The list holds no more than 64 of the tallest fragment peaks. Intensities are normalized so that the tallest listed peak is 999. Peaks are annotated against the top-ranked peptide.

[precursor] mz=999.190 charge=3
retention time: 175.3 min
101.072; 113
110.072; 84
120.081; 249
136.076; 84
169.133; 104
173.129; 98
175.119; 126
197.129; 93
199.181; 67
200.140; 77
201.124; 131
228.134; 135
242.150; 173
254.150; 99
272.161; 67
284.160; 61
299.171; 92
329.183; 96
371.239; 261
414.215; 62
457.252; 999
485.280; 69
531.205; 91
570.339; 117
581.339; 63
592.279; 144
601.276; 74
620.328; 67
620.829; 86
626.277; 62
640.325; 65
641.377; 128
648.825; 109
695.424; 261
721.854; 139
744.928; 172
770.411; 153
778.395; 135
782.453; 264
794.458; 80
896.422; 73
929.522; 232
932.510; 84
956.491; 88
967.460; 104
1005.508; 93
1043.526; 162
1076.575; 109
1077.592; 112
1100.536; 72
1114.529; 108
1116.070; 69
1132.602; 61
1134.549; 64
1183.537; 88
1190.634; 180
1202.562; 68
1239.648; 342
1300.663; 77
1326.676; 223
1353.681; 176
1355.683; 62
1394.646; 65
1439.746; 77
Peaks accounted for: [(175.119, "y1"), (457.252, "y4"), (570.339, "y5"), (641.377, "y6"), (770.411, "y7"), (956.491, "y8"), (1043.526, "y9"), (1239.648, "y11"), (620.328, "y11²⁺"), (1326.676, "y12"), (1439.746, "y13"), (414.215, "b3"), (896.422, "b7"), (967.460, "b8"), (1114.529, "b9"), (601.276, "b10²⁺"), (721.854, "b12²⁺"), (778.395, "b13²⁺"), (932.510, "y17-NH3²⁺"), (1183.537, "b10-H2O"), (592.279, "b10-H2O²⁺"), (648.825, "b11-H2O²⁺"), (169.133, "PV-CO internal"), (173.129, "SI-CO internal"), (197.129, "PV internal"), (201.124, "SI internal"), (242.150, "IQ internal"), (284.160, "SPV internal"), (329.183, "SIQ internal"), (101.072, "immonium Q"), (110.072, "immonium H"), (120.081, "immonium F"), (136.076, "immonium Y"), (620.829, "y11²⁺ isotope")]
Top candidate: YIHPQQEAFSIQLISPVSWEAIPNAR isolated at M+1
Posterior probability: 0.90
Modified residues: none
Molecular formula: C138H208N36O39
Calculated monoisotopic mass: 2993.5399 Da
Share of listed intensity explained: 60%
Cleavages seen: 16 of 25
Protein: Cleavage and polyadenylation specificity factor subunit 1 (CPSF1, Q10570)
Residues: 1066-1091
Measured neutral mass: 2994.548 Da (M+1 peak)

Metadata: Sample source (organism): Homo sapiens. Sample details: material: prostate tissue, formalin-fixed paraffin-embedded; method: Super-SILAC spike-in standard, SAX fractionation, Q Exactive; extract: whole cell protein extract, FASP digest. Protein digestion was performed with trypsin. The experiment used HCD for fragmentation.